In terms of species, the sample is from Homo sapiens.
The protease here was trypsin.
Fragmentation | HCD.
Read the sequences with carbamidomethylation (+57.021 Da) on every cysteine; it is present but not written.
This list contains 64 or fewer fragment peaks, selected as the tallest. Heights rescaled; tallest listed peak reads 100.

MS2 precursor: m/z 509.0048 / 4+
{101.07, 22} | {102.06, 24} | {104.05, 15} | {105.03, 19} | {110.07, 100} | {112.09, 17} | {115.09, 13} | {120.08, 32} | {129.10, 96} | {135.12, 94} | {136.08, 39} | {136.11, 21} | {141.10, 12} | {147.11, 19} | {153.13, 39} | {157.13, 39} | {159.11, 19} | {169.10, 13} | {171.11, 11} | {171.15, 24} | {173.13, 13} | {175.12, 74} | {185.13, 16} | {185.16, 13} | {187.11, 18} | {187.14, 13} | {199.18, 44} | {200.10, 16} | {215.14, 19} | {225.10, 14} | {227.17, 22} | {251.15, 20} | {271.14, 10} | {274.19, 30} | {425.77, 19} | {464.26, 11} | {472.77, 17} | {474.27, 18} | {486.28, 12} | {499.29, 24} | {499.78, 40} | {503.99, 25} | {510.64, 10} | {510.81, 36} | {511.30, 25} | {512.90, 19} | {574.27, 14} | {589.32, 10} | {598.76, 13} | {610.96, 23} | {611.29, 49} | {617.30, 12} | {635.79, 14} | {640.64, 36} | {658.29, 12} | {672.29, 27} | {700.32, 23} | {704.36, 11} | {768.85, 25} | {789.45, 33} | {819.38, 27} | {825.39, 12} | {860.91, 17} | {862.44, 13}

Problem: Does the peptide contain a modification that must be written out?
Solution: Yes, this peptide has deamidation on Q15.

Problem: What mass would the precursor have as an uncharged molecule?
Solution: With 1.00728 as the proton mass, (m/z − 1.00728) × 4 = 2031.990 Da.

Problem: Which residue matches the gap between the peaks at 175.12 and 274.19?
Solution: The gap equals 99.07 and corresponds to valine (V), which has a residue mass of 99.07.

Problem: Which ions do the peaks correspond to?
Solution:
ion	m/z
y(1) +R	175.12
y(2) +V	274.19
y(4) +AQ[Deamidated]	474.27
y(11)++	700.32
y(12)++ +H	768.85
y(12)+++	512.90
y(13)++ +L	825.39
y(14)++ +A	860.91
y(16)+++ +AQ	640.64
b(2) +LA	185.13
a(2)	157.13
int(AQA)	271.14
imm Q	101.07
imm E	102.06
imm M	104.05
imm H	110.07
imm R-NH3	112.09

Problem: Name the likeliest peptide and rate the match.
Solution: LAQALHEMREQHDAQ[Deamidated]VR (confidence 90%); else LAQALHEMREQ[Deamidated]HDAQVR (confidence 5%)
These differ only in where the modification sits.

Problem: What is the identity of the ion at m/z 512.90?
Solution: That peak, m/z 512.90, is y(12)+++: the last 12 residues (HEMREQHDAQVR), charge 3+.